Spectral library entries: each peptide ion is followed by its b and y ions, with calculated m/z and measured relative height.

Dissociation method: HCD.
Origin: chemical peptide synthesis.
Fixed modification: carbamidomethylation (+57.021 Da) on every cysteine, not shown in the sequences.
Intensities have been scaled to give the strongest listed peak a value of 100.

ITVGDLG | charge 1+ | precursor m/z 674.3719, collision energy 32
189.123=34% y2
215.139=100% b2
304.150=9% y3
361.172=20% y4
371.229=13% b4
460.240=29% y5
486.256=74% b5
599.340=17% b6

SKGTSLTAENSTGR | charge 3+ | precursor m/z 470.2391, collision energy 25
175.119=2% y1
210.614=2% y4^2
216.134=8% b2
232.140=14% y2
267.635=6% y5^2
287.663=2% b6^2
332.156=5% y6^2
333.188=24% y3
338.187=13% b7^2
367.675=8% y7^2
373.706=5% b8^2
374.203=6% b4
418.199=8% y8^2
420.220=49% y4
438.227=8% b9^2
461.235=11% b5
495.249=4% b10^2
534.263=100% y5
538.765=4% b11^2
574.320=38% b6
597.291=1% y12^2
663.306=55% y6
675.367=30% b7
734.343=35% y7
746.404=31% b8
835.390=9% y8
875.447=12% b9
989.490=1% b10

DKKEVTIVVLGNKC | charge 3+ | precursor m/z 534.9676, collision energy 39
179.048=19% y1
244.129=8% b2
296.150=5% y5^2
307.143=66% y2
351.195=5% b6^2
372.224=9% b3
407.737=7% b7^2
421.186=20% y3
457.271=6% b8^2
478.208=100% y4
501.267=14% b4
591.292=83% y5
600.335=28% b5
690.360=43% y6
701.383=30% b6
789.429=11% y7
814.467=39% b7
913.535=21% b8
1012.604=4% b9

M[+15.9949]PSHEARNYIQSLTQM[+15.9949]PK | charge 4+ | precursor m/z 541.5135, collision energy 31
147.113=4% y1
244.166=16% y2
245.095=7% b2
310.657=7% y5^2
332.127=4% b3
367.199=2% y6^2
368.163=12% b9^3
391.201=18% y3
448.544=7% b11^3
469.186=1% b4
470.209=18% b8^2
477.554=2% b12^3
519.260=22% y4
548.931=1% b14^3
551.740=95% b9^2
598.229=3% b5
608.282=66% b10^2
620.307=100% y5
640.320=10% y16^3
672.312=44% b11^2
715.828=32% b12^2
733.391=16% y6
820.423=28% y7
939.410=2% b8
948.482=4% y8
1102.474=5% b9
1215.557=2% b10

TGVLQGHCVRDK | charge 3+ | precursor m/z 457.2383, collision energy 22
159.076=17% b2
258.145=15% b3
436.214=13% y7^2
500.243=22% y8^2
556.785=100% y9^2
606.319=57% y10^2
612.301=4% b11^2
634.830=61% y11^2